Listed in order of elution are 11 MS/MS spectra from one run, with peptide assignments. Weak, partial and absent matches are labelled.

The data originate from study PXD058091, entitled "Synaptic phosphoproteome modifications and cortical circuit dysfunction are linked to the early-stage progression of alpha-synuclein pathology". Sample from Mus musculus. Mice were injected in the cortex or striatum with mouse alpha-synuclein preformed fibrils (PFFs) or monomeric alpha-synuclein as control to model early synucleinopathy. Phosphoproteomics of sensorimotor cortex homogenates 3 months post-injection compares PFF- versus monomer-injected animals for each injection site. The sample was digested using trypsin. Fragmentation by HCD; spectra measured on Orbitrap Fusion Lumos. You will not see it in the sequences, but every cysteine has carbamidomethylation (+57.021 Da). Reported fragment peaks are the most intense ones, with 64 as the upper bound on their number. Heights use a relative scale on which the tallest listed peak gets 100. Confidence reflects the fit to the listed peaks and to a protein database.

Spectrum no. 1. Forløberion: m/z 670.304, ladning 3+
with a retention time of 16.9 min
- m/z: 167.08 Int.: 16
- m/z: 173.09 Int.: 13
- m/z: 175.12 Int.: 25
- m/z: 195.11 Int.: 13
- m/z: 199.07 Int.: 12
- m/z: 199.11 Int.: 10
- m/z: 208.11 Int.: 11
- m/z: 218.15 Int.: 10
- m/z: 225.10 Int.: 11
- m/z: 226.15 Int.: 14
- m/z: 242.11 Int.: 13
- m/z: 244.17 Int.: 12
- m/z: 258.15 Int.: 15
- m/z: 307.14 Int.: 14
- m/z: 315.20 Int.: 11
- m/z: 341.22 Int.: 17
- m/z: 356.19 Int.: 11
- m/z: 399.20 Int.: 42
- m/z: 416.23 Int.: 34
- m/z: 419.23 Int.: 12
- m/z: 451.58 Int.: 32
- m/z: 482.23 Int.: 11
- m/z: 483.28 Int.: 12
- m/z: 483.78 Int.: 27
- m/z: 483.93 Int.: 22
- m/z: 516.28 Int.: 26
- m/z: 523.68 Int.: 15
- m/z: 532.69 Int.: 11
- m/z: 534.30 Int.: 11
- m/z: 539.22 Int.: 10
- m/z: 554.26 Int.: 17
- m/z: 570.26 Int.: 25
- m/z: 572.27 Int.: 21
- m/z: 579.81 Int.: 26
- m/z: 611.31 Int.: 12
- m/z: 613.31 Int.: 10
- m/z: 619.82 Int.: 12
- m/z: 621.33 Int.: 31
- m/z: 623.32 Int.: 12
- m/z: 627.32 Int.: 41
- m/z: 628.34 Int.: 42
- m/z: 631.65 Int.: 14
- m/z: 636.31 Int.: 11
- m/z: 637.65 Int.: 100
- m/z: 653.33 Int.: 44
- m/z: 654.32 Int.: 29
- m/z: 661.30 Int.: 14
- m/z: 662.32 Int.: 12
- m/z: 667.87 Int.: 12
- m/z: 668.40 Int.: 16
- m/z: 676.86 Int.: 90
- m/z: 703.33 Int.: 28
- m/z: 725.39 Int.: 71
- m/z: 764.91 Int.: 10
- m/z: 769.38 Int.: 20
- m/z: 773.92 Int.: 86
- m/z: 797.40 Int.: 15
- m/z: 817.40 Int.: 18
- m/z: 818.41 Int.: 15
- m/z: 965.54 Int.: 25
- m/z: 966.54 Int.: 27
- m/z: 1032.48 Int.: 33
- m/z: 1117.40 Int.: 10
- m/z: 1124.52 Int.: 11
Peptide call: TASEGSEAET[+79.9663]PEAPKQPAK with an M+1 precursor (prob. 25%); alternatively TAS[+79.9663]EGSEAETPEAPKQPAK with an M+1 precursor (prob. 10%); alternatively something else (prob. 65%)
Peak annotations (best match): 218.15 is y2+ +AK, 315.20 is y3+ +P, 668.40 is y6+ +PKQ, 965.54 is y9+ +PEA, 483.28 is y9++, 173.09 is b2+ +TA, 242.11 is b3-H2O+, 966.54 is y9+ iso1

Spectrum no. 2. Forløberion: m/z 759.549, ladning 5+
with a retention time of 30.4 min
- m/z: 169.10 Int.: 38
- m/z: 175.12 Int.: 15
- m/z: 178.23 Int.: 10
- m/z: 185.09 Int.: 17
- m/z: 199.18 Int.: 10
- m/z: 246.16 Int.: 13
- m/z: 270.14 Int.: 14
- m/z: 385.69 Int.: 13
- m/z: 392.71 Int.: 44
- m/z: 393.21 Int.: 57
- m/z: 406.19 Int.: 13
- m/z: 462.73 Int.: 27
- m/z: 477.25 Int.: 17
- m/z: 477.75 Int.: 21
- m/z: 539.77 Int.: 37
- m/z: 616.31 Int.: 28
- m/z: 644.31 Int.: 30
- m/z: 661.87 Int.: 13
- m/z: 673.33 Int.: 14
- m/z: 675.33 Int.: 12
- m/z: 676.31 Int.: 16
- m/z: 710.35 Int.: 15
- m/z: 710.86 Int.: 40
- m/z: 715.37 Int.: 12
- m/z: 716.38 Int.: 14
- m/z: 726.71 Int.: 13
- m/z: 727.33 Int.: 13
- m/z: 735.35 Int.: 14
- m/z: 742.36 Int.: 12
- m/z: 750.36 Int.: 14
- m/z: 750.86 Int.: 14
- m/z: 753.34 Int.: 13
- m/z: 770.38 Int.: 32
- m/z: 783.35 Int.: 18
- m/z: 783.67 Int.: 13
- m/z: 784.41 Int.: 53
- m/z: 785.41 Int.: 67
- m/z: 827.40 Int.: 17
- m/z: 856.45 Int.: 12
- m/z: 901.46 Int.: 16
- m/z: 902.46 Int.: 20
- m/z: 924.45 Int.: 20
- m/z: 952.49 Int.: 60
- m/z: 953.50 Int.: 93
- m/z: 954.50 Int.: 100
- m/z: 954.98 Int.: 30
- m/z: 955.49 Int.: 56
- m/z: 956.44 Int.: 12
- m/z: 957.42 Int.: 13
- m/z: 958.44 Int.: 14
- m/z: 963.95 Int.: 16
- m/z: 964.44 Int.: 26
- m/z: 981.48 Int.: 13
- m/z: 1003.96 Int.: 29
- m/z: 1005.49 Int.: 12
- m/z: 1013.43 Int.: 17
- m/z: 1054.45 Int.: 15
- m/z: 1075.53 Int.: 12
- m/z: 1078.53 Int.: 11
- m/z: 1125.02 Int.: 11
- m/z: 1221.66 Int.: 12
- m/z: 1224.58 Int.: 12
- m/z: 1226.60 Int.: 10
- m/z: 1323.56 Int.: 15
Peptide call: RRDSDMAS[+79.9663]HIQQPGGHGNPGPAPSPSPGPGPGPGASER with an M+1 precursor (prob. 55%); alternatively RRDS[+79.9663]DMASHIQQPGGHGNPGPAPSPSPGPGPGPGASER with an M+1 precursor (prob. 30%); alternatively something else (prob. 15%)
Peak annotations (best match): 175.12 is y1+ +R, 616.31 is y6+, 673.33 is y7+ +G, 770.38 is y8+ +P, 385.69 is y8++, 827.40 is y9+ +G, 924.45 is y10+ +P, 462.73 is y10++, 981.48 is y11+ +G, 1078.53 is y12+ +P, 539.77 is y12++, 675.33 is y15++ +SPS, 964.44 is y11-NH3+, 750.36 is y17-H2O++, 750.86 is y17-NH3++, 963.95 is b18-H3PO4++, 1125.02 is b22-H3PO4++, 406.19 is int(HGNP)

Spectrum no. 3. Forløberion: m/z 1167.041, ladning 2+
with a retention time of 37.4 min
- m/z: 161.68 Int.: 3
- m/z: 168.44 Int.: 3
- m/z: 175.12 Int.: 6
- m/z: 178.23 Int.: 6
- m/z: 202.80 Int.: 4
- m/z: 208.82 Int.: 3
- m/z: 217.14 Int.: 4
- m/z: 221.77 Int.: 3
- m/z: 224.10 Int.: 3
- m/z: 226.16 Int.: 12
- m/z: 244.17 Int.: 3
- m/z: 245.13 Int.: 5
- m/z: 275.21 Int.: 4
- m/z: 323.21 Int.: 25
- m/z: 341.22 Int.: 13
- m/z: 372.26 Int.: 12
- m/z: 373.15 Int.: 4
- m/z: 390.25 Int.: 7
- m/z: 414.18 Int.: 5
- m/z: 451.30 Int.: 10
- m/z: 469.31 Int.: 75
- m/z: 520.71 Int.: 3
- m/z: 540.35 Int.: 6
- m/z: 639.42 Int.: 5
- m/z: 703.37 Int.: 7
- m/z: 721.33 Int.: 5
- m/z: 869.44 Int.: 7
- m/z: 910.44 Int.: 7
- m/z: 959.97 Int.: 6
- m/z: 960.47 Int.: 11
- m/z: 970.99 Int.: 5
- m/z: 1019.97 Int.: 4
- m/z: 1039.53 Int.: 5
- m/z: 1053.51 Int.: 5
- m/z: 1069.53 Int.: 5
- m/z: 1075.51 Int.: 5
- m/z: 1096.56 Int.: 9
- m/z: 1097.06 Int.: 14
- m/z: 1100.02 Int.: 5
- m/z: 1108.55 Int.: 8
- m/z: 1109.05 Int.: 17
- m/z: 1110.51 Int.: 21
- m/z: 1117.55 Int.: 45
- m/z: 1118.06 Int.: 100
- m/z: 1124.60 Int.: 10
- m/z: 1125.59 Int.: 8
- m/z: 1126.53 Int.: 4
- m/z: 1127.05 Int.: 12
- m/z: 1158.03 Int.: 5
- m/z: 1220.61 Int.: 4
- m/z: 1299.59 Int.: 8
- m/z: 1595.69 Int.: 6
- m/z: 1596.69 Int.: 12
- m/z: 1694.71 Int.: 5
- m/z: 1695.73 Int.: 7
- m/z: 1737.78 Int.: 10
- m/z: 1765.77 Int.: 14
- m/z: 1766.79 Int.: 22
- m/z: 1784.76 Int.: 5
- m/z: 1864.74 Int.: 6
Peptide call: IMAPPERDMS[+79.9663]PSEGDVAPPKK with an M+1 precursor (prob. 90%)
Peak annotations: 275.21 is y2+ +KK, 372.26 is y3+ +P, 469.31 is y4+ +P, 540.35 is y5+ +A, 639.42 is y6+ +V, 1124.60 is y11+, 245.13 is b2+ +IM, 910.44 is b8+, 451.30 is y4-H2O+, 959.97 is y18-H3PO4++, 1110.51 is b10-H3PO4+, 1595.69 is b15-H3PO4+, 1765.77 is b17-H3PO4+, 217.14 is a2+, 1117.55 is prec-H3PO4++, 1158.03 is prec-NH3++, 323.21 is int(PPK), 960.47 is y18-H3PO4++ iso1, 1118.06 is prec-H3PO4++ iso1, 1596.69 is b15-H3PO4+ iso1, 1766.79 is b17-H3PO4+ iso1

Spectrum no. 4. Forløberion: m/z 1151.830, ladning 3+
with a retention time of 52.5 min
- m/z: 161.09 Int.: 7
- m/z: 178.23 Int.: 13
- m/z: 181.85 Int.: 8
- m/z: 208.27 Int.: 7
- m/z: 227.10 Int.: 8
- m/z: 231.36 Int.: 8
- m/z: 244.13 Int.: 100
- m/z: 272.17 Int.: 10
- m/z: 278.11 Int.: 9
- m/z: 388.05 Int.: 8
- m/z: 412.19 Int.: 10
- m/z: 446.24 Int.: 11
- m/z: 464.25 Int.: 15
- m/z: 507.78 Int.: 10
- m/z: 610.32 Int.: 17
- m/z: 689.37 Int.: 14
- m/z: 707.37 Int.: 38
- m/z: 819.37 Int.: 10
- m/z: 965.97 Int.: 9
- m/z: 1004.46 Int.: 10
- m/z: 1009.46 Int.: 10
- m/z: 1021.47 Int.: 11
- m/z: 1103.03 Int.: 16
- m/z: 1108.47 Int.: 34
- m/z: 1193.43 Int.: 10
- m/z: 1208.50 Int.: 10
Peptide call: LEEGVASDEEEAEGAEPGS[+79.9663]APGQEPEAPPPATPQ with an M+1 precursor (prob. 35%); alternatively LEEGVAS[+79.9663]DEEEAEGAEPGSAPGQEPEAPPPATPQ with an M+1 precursor (prob. 20%); alternatively something else (prob. 45%)
Peak annotations (best match): 244.13 is y2+ +PQ, 610.32 is y6+, 707.37 is y7+ +P, 227.10 is y2-NH3+, 689.37 is y7-H2O+

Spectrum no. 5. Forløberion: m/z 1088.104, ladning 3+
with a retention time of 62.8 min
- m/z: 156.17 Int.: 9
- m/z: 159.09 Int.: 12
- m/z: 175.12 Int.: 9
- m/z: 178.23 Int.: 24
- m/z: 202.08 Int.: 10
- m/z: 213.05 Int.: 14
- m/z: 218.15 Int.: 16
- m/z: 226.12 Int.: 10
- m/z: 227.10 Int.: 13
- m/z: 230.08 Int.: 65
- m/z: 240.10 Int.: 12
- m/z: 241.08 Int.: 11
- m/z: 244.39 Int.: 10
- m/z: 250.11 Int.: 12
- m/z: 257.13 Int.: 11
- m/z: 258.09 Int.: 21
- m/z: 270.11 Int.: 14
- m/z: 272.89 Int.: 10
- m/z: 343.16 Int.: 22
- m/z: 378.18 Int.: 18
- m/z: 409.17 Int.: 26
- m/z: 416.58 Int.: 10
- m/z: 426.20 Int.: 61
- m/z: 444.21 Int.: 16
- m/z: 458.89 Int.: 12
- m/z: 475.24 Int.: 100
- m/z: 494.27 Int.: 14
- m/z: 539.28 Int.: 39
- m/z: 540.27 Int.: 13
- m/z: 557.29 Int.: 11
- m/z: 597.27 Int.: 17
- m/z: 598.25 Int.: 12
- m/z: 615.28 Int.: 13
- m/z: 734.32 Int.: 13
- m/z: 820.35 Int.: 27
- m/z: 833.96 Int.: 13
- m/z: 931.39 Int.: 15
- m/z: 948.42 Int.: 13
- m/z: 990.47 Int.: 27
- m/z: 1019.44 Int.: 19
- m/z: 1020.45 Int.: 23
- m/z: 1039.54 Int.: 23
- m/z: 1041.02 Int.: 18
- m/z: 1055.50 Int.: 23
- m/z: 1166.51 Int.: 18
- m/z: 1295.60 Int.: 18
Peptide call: EGTQQASEGYFS[+79.9663]QSQEEEFAQSEEPCAK with an M+1 precursor (prob. 30%); alternatively EGTQQASEGYFSQS[+79.9663]QEEEFAQSEEPCAK with an M+1 precursor (prob. 25%); alternatively EGTQQASEGY[+79.9663]FSQSQEEEFAQSEEPCAK with an M+1 precursor (prob. 20%); alternatively EGTQQAS[+79.9663]EGYFSQSQEEEFAQSEEPCAK with an M+1 precursor (prob. 10%); alternatively something else (prob. 15%)
Peak annotations (best match): 218.15 is y2+ +AK, 378.18 is y3+ +C, 475.24 is y4+ +P, 820.35 is y7+ +SEE, 948.42 is y8+ +Q, 1019.44 is y9+ +A, 1166.51 is y10+ +F, 615.28 is b6+, 931.39 is y8-NH3+, 270.11 is b3-H2O+, 597.27 is b6-H2O+, 598.25 is b6-NH3+, 1020.45 is y9+ iso1

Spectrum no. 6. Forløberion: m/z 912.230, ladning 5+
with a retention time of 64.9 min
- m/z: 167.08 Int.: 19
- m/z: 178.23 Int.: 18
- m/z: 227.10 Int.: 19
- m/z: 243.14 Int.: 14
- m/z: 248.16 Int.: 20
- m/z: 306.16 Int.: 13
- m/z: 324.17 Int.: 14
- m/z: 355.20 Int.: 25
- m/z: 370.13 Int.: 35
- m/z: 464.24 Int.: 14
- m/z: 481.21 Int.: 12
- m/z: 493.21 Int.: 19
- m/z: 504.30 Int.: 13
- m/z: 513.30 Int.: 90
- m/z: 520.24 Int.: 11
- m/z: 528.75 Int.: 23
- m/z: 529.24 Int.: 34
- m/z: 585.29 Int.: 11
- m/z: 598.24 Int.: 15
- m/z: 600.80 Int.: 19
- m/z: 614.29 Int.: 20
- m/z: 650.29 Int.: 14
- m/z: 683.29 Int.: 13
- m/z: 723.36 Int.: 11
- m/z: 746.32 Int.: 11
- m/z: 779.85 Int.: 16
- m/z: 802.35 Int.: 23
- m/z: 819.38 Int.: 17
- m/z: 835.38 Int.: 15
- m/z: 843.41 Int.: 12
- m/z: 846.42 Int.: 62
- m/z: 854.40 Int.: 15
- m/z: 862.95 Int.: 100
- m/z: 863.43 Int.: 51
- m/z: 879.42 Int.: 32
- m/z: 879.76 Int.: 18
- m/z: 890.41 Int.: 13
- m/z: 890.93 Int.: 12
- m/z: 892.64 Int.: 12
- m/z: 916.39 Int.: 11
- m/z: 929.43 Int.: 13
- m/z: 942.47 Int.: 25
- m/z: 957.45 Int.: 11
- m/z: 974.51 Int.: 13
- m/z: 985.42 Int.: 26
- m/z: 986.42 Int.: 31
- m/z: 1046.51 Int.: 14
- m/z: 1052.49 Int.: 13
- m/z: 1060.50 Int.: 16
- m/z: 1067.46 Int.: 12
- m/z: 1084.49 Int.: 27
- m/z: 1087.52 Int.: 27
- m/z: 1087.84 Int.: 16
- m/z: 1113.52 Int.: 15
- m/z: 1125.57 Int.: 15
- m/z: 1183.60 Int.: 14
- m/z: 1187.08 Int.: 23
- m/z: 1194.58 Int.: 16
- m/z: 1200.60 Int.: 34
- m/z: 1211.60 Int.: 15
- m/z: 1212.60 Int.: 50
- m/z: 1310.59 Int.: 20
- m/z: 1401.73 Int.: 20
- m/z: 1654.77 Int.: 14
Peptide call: NRDVEMGNS[+79.9663]VIEENEMKKPYQLIAQDNEPEKPVADSETK with an M+2 precursor (prob. 85%); alternatively NRDVEMGNSVIEENEMKKPY[+79.9663]QLIAQDNEPEKPVADSETK with an M+2 precursor (prob. 5%)
Peak annotations (best match): 248.16 is y2+ +TK, 464.24 is y4+ +SE, 650.29 is y6+ +AD, 846.42 is y8+ +PV, 974.51 is y9+ +K, 1200.60 is y11+ +PE, 600.80 is y11++, 779.85 is y14++ +DNE, 520.24 is y14+++, 879.42 is y16++ +AQ, 1087.52 is y28+++, 614.29 is b5+, 802.35 is b7+ +MG, 916.39 is b8+ +N, 1183.60 is y11-NH3+, 835.38 is y15-NH3++, 985.42 is b9-H3PO4+, 493.21 is b9-H3PO4++, 1084.49 is b10-H3PO4+, 355.20 is int(PEK), 986.42 is b9-H3PO4+ iso1

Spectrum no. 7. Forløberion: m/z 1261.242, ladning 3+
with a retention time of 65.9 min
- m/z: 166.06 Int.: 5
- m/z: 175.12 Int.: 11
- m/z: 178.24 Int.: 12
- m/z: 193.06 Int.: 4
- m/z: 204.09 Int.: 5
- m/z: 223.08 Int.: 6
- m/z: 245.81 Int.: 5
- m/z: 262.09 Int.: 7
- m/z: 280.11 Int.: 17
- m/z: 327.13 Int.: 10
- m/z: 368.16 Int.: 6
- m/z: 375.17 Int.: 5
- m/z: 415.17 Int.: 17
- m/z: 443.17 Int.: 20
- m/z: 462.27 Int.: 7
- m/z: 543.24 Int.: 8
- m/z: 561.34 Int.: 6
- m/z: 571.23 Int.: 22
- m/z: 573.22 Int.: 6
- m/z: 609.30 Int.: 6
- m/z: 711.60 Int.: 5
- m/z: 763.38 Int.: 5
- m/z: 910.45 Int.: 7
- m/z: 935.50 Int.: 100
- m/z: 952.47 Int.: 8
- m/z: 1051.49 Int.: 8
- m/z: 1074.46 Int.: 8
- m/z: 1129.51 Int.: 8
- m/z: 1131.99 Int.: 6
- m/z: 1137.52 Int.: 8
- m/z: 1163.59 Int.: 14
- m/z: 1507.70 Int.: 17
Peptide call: [+27.9949]-HGGYQPSDEHKTDLNPDNLQGGDDLDPNYVLSSR (prob. 40%); alternatively something else (prob. 60%)
Peak annotations: 175.12 is y1+ +R, 462.27 is y4+ +LSS, 561.34 is y5+ +V, 935.50 is y8+ +PNY, 1507.70 is y14+, 166.06 is b1+ +[+27.9949]-H, 223.08 is b2+ +G, 280.11 is b3+ +G, 443.17 is b4+ +Y, 571.23 is b5+ +Q, 262.09 is b3-H2O+, 1129.51 is b20-NH3++, 415.17 is a4+, 327.13 is int(NPD), 375.17 is int(PNY)

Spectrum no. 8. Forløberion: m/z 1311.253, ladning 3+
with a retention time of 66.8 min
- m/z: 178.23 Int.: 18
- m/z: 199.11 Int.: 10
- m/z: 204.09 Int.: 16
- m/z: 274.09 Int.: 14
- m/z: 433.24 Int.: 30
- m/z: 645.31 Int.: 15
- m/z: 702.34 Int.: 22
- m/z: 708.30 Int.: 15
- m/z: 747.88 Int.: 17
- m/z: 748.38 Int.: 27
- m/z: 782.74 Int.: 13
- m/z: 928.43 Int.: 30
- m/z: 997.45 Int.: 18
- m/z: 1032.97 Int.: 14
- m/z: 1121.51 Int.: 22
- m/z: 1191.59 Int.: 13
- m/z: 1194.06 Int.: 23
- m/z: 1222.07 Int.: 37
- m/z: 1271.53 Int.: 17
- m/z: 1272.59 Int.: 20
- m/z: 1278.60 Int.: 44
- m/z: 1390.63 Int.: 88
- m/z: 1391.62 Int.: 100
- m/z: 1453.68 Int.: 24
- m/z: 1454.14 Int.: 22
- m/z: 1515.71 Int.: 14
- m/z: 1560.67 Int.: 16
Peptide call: FEDYLREPAPGDPGCGPEELRPPSPAS[+79.9663]PEGPDTGQK with an M+2 precursor (prob. 40%); alternatively FEDYLREPAPGDPGCGPEELRPPS[+79.9663]PASPEGPDTGQK with an M+2 precursor (prob. 15%); alternatively something else (prob. 45%)
Peak annotations (best match): 433.24 is y4+, 645.31 is y6+ +PD, 702.34 is y7+ +G, 928.43 is y9+ +PE, 1121.51 is b9+, 1390.63 is b12+ +PGD, 997.45 is y10-H3PO4+, 1391.62 is y28-H3PO4++

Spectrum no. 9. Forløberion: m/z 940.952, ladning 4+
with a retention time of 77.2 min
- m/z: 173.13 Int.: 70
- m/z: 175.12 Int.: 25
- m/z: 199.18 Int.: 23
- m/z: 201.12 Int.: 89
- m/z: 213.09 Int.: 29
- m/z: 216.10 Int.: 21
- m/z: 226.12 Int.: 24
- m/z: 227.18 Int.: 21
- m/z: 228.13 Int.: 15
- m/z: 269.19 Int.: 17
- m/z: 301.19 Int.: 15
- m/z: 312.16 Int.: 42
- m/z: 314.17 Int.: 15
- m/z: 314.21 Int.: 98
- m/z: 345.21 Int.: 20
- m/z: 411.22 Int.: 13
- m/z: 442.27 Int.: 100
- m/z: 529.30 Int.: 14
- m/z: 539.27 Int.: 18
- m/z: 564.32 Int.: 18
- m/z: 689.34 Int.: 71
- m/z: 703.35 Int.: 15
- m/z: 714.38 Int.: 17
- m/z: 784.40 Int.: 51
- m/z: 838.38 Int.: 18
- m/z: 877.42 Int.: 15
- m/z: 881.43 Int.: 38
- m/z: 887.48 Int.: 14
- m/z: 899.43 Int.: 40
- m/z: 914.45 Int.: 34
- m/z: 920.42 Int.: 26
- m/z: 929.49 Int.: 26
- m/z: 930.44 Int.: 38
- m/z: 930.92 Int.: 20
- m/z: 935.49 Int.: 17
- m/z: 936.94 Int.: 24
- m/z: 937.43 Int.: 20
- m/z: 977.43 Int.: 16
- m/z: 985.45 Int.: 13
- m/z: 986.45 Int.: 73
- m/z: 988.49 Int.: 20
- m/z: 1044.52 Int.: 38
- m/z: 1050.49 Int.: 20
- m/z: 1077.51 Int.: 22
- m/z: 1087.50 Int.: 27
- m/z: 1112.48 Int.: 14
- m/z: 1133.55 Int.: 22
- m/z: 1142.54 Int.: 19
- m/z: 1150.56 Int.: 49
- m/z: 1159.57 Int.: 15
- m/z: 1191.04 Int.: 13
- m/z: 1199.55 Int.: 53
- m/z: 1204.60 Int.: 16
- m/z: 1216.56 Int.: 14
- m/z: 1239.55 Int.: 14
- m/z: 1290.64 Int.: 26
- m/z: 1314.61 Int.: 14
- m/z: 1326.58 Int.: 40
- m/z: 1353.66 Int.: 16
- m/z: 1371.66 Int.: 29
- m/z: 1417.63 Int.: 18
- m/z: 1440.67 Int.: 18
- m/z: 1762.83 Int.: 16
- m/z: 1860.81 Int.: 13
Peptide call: SLLLADSNGYTNLPDVVQPSHSPT[+79.9663]EN[+0.9840]SKGQSPPTK with an M+1 precursor (prob. 90%)
Peak annotations: 345.21 is y3+ +PTK, 442.27 is y4+ +P, 529.30 is y5+ +S, 714.38 is y7+ +GQ, 1199.55 is y22++, 201.12 is b2+ +SL, 314.21 is b3+ +L, 1353.66 is y13-H3PO4+, 881.43 is y17-H3PO4++, 985.45 is y18-H2O++, 1150.56 is y22-H3PO4++, 1191.04 is y22-NH3++, 173.13 is a2+, 312.16 is int(PDV), 314.17 is int(DVV), 411.22 is int(PDVV)

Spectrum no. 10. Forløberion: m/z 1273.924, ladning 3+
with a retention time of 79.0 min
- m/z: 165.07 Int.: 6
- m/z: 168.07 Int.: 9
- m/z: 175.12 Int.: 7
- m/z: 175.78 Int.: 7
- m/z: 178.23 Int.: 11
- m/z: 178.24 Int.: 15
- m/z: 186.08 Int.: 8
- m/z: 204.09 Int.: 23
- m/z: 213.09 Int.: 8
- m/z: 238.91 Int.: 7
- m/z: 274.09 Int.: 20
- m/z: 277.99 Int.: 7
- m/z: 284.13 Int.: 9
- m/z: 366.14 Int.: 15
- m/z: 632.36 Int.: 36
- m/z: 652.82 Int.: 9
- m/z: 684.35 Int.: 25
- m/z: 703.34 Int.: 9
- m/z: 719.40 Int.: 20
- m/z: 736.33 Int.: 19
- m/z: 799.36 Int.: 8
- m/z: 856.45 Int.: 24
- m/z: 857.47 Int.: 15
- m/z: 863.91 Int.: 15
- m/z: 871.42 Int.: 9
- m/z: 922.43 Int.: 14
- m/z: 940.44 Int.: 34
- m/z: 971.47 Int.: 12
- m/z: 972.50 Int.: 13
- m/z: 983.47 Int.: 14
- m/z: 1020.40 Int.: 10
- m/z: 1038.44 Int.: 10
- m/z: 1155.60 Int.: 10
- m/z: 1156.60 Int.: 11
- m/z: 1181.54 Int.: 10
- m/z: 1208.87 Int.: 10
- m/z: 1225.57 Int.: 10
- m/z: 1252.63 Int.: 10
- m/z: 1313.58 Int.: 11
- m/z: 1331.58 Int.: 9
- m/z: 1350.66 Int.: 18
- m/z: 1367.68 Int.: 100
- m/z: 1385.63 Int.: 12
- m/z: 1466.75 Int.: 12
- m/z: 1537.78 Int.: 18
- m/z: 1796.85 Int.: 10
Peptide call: ELCSGPARS[+79.9663]PPVAMETASTGMAAVPDALDHSPSSTLK with an M+1 precursor (prob. 85%); alternatively ELCS[+79.9663]GPARSPPVAMETASTGMAAVPDALDHSPSSTLK with an M+1 precursor (prob. 5%)
Peak annotations (best match): 632.36 is y6+, 719.40 is y7+ +S, 856.45 is y8+ +H, 971.47 is y9+ +D, 1155.60 is y11+ +AL, 1367.68 is y13+ +PD, 684.35 is y13++, 1466.75 is y14+ +V, 1537.78 is y15+ +A, 871.42 is b8+, 1331.58 is b12+, 1252.63 is y12-H2O+, 1350.66 is y13-NH3+, 940.44 is b9-H3PO4+, 1020.40 is b9-H2O+, 1313.58 is b12-H2O+, 652.82 is b13-H3PO4++, 213.09 is int(PD), 284.13 is int(PDA), 1156.60 is y11+ iso1

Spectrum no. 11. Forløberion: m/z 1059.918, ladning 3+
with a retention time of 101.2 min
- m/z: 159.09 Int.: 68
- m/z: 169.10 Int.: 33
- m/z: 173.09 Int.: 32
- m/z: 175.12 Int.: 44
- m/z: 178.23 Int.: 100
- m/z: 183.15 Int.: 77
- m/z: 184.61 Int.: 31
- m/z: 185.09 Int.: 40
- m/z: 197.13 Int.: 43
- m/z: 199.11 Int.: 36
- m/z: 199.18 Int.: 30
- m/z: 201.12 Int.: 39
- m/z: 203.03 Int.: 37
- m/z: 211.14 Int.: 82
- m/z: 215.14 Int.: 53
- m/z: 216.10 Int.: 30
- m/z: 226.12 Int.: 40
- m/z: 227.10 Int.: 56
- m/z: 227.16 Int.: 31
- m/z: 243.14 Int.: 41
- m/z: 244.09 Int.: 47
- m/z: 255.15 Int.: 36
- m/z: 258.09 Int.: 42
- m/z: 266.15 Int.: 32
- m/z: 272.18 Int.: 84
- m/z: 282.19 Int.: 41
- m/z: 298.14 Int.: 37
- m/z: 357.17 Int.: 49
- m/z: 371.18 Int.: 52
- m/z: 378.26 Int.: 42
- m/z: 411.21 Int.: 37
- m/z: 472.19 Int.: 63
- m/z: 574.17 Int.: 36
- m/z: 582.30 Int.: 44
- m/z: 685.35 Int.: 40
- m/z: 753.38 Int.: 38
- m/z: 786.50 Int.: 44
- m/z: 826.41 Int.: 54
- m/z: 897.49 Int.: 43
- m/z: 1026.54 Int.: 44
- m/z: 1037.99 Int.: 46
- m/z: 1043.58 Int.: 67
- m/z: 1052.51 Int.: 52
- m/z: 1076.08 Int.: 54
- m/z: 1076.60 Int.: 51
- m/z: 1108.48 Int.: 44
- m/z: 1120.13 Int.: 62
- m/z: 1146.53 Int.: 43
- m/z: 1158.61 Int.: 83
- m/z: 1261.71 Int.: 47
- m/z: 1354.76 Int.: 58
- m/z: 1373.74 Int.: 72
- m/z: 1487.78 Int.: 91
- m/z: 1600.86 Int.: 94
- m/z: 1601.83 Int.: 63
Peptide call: IPCVDAGLISPLVQ[+0.9840]LLNSKDQEVLLQTGR (prob. 75%); alternatively IPCVDAGLISPLVQLLN[+0.9840]SKDQEVLLQTGR (prob. 10%)
Peak annotations (best match): 175.12 is y1+ +R, 786.50 is y7+, 1043.58 is y9+ +QE, 1158.61 is y10+ +D, 1373.74 is y12+ +SK, 1487.78 is y13+ +N, 1600.86 is y14+ +L, 1076.60 is y19++, 1120.13 is y20++ +S, 1261.71 is y23++ +GLI, 1354.76 is y25++ +DA, 211.14 is b2+ +IP, 371.18 is b3+ +C, 826.41 is b8+, 1026.54 is b10+ +IS, 183.15 is a2+, 244.09 is int(DAG)